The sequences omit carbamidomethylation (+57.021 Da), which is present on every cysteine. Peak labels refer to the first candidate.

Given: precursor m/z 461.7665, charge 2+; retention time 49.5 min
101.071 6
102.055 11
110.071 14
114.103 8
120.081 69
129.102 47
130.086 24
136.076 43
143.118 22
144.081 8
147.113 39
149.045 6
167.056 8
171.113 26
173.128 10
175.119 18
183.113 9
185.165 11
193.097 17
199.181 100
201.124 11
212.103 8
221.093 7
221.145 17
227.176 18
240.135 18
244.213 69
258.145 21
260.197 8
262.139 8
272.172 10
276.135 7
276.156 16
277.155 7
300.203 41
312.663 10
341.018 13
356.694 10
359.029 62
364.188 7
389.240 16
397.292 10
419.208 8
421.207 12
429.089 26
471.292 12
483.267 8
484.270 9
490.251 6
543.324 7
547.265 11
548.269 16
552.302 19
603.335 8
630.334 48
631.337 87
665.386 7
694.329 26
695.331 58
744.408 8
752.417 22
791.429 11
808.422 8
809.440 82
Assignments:
147.11 → y_1
276.16 → y_2
389.24 → y_3
552.30 → y_4
665.39 → y_5
752.42 → y_6
809.44 → y_7
171.11 → b_2
258.15 → b_3
129.10 → y_1-H2O
130.09 → y_1-NH3
791.43 → y_7-H2O
240.14 → b_3-H2O
143.12 → a_2
364.19 → int. SLY
421.21 → int. GSLY
102.06 → Imm-E
136.08 → Imm-Y
Ranked matches:
* IGSLYLEK | near certain, 99%
Formula: C43H71N9O13 | Theoretical neutral mass: 921.5171 Da | Mass error: +1.4 ppm | Intensity explained: 32% | Cleavages seen: 7 of 7 | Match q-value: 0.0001 | From protein: RGS domain-containing protein (EHI_160870, C4M2Q5) | Location: 189-196 | Protein's organism: Entamoeba histolytica | Order not shown by the fragments: none

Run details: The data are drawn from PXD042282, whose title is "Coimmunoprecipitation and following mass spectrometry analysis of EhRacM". The sample was obtained from Entamoeba histolytica HM-1:IMSS. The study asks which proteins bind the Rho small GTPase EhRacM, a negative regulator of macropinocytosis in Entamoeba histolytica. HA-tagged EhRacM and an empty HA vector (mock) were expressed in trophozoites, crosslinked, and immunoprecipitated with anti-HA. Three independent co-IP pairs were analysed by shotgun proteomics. Sample details: strain: HM-1:IMSS; material: trophozoites; genotype: empty vector (pEhEx-HA mock); treatment: DSP crosslinking; medium: BIS medium; extract: anti-HA co-immunoprecipitation eluate. Digestion of the proteins employed trypsin. The experiment used Orbitrap Fusion Lumos as its mass spectrometer.